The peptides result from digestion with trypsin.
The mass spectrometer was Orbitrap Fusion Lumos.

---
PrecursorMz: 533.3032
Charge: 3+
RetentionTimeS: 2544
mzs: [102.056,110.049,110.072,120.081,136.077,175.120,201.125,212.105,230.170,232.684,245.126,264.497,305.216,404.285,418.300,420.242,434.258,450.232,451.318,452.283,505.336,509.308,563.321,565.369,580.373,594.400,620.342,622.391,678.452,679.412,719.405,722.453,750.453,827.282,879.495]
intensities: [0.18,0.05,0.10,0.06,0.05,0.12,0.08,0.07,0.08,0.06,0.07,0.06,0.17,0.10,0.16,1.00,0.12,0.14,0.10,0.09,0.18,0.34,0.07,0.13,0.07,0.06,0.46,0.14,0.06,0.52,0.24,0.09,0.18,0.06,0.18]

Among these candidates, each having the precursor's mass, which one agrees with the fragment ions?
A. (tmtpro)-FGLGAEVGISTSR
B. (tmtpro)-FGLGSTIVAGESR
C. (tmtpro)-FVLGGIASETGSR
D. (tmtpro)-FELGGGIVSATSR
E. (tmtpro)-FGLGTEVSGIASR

Selected: A, (tmtpro)-FGLGAEVGISTSR.

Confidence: 99%
Fragment annotation: 679.412 is b4, 620.342 is y6, 509.308 is b2, 719.405 is y7, 750.453 is b5, 879.495 is b6, 102.056 is imm. E, 305.216 is intact tag, 450.232 is y4, 622.391 is b3, 175.120 is y1, 722.453 is a5, 452.283 is b1, 201.125 is int(IS), 563.321 is y5, 245.126 is y2-NH3, 120.081 is imm. F, 594.400 is a3